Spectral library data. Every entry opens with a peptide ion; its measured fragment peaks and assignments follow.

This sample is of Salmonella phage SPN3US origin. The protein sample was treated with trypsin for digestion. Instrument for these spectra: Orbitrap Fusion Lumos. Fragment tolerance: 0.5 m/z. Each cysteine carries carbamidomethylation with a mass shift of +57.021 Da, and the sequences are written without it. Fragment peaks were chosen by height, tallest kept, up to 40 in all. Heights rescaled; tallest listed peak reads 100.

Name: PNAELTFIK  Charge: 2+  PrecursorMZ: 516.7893
(935.6 100%) <y8>|(212.2 86%) <b2>|(275.3 85%)
(147.2 78%) <y1>|(821.5 72%) <y7>|(508.4 71%) <y4>
(621.5 52%) <y5>|(130.2 50%)|(129.2 50%) <y1-H2O>
(120.2 50%) <Imm-F>|(407.4 44%) <y3>|(260.3 39%) <y2>
(679.3 38%)|(395.2 35%) <b4-NH3>|(110.2 33%)
(730.4 33%)|(167.3 32%)|(412.3 32%) <b4>
(750.5 31%) <y6>|(283.2 31%) <b3>|(184.2 29%) <a2>
(201.3 28%)|(442.3 28%)|(367.3 27%)
(687.5 24%)|(156.2 23%)|(136.3 23%)
(303.2 22%)|(755.4 22%) <b7-H2O>|(185.2 22%)
(193.2 21%)|(344.3 21%)|(550.3 21%)
(918.5 20%) <y8-NH3>|(159.2 20%)|(175.2 20%)
(112.3 19%)|(658.4 18%)|(617.4 18%)
(608.4 18%) <b6-H2O>
P(correct): 0.99

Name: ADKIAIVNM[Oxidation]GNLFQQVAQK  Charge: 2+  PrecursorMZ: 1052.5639
(129.1 100%) <y1-H2O>|(499.4 76%) <b5>|(428.3 68%) <b4>
(346.2 50%) <y3>|(410.2 48%) <b4-H2O>|(612.4 46%) <b6>
(315.2 33%) <b3>|(258.2 28%) <y2-NH3>|(500.4 27%) <b5 iso1>
(297.2 26%) <b3-H2O>|(386.2 24%)|(711.5 23%) <b7>
(613.4 23%) <b6 iso1>|(445.3 23%) <y4>|(429.4 20%) <b4 iso1>
(573.4 20%) <y5>|(848.5 20%) <y7>|(598.4 18%)
(147.2 17%) <y1>|(257.2 17%) <y2-H2O>|(701.4 17%) <y6>
(684.4 17%) <y6-NH3>|(584.4 17%) <a6>|(244.3 16%)
(702.4 16%)|(471.4 15%) <a5>|(411.3 14%)
(1021.2 14%)|(200.2 14%)|(400.3 14%) <a4>
(347.3 13%)|(226.2 13%)|(298.2 13%)
(275.2 13%) <y2>|(556.3 12%) <y5-NH3>|(1133.6 12%)
(130.1 12%)|(712.5 11%) <b7 iso1>|(849.5 11%) <y7 iso1>
(683.5 10%) <a7 or y6-H2O>
P(correct): 0.99